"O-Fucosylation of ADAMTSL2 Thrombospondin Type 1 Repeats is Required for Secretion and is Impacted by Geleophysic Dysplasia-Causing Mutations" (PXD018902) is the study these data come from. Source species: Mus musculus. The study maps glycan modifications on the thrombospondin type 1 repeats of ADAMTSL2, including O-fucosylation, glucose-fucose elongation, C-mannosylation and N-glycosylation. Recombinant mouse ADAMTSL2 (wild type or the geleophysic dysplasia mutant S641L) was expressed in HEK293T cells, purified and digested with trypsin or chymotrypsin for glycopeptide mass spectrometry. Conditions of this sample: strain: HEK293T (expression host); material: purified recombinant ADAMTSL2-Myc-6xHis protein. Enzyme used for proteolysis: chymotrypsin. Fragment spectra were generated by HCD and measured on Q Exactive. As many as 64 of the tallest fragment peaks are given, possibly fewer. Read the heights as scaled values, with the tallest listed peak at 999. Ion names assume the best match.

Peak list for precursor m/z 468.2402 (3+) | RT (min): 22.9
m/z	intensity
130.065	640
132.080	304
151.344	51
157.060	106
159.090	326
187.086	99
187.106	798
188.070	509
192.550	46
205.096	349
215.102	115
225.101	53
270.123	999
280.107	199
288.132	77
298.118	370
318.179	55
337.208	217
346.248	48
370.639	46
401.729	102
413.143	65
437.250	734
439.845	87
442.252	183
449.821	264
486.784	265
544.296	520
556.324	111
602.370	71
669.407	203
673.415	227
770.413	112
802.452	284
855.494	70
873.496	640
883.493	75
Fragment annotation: internal DV-CO = 187.106; y7(2+) = 437.250; y7 = 873.496; y9(2+) = 544.296; b2-H2O = 298.118; y1 = 205.096; imm(W) = 159.090; y6 = 802.452; y8(2+) = 486.784; y5 = 673.415; y5(2+) = 337.208; internal DV = 215.102; y6(2+) = 401.729; y1-H2O = 187.086; a2 = 288.132; y4 = 602.370; b3-H2O = 413.143; y2 = 318.179
First choice: EWDVAEARKIW
ID confidence: 99%
Also possible: none
Elemental formula: C65H95N17O18; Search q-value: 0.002; Protein's organism: Mus musculus